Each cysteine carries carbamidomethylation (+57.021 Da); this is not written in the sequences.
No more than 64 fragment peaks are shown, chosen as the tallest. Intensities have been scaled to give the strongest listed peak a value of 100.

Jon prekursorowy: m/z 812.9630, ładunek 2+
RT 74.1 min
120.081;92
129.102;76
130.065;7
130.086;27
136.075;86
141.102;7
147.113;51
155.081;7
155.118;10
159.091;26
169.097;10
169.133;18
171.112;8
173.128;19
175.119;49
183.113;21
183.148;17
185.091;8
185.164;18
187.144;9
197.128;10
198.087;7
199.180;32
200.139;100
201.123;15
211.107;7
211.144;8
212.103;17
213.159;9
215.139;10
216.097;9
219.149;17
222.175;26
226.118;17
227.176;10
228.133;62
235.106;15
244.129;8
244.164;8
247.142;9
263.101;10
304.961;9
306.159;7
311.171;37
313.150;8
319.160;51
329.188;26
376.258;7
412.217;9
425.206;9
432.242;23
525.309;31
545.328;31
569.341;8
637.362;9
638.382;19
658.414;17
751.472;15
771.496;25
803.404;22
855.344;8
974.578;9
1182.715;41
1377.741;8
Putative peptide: NLTNPNTVIILIGN(deam)K, high
Modified residues: deamidation on N14
Precursor error: -5.0 ppm
Share of listed intensity explained: 42%
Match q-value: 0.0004
Protein: Ras-related protein Rab-14 (Rab14, Q91V41)
Residues: 111-125
Precursor neutral mass: 1623.911 Da
Interpreted peaks: y1 147.11; y3 319.16; y4 432.24; y5 545.33; y6 658.41; y7 771.50; y11 1182.72; b2 228.13; y1-18 129.10; y1-17 130.09; y2-18 244.13; b2-17 211.11; b3-18 311.17; a2 200.14; int. TNP 313.15; int. PNTV 412.22; int. PNTVII 638.38

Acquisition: Sample origin: Mus musculus. Conditions of this sample: material: male germ cells; fraction: fraction 4. Digestion enzyme: trypsin. These are HCD spectra acquired on Q Exactive HF.